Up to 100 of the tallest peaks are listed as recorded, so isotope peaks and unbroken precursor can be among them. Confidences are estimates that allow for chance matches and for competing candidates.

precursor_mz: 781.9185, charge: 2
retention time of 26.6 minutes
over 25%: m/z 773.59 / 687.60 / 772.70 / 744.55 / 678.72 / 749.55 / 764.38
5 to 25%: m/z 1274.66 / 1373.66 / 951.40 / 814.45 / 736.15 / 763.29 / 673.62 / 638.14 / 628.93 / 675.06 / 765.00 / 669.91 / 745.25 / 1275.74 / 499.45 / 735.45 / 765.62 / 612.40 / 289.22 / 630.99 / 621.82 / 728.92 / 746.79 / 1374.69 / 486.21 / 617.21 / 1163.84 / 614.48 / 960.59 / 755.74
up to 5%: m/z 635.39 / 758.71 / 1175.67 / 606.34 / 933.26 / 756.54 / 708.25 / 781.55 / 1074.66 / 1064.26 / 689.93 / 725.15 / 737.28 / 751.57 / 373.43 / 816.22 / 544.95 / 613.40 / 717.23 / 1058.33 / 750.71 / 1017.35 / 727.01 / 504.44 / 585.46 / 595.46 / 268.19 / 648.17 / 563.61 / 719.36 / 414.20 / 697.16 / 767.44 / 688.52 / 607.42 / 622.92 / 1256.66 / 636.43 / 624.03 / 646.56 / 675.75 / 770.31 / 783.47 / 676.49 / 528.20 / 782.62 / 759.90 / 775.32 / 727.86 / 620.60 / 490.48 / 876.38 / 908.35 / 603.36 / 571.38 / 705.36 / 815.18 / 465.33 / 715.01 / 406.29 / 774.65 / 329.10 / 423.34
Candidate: ITGQVLHPNGGTVVNG (0.99)
Molecular formula: C67H111N21O22 | Calculated monoisotopic mass: 1561.8213 Da | Observed mass: 1561.822 Da | Order taken from the database: I1-T2, G3-V5, P8-N9
Explained peaks:
* 687.60 = b14(2+)
* 772.70 = p-H2O(2+)
* 744.55 = b15(2+)
* 749.55 = b7
* 1274.66 = b13
* 1373.66 = b14
* 951.40 = y10
* 814.45 = y9
* 628.93 = b13-H2O(2+)
* 675.06 = y14(2+)
* 1275.74 = b13 iso1
* 499.45 = b5
* 612.40 = b6
* 289.22 = y3
* 1374.69 = b14 iso1
* 960.59 = b9
* 1175.67 = b12
* 1074.66 = b11
* 613.40 = b6 iso1
* 750.71 = b7 iso1
* 595.46 = b6-NH3
* 1256.66 = b13-H2O
* 528.20 = y6-H2O
* 603.36 = y7

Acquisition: Experimental condition: organism: Glycine max (soybean). Proteins were cut into peptides with trypsin. Tandem mass spectra were obtained on LTQ Orbitrap. Fragment tolerance: 0.5 m/z.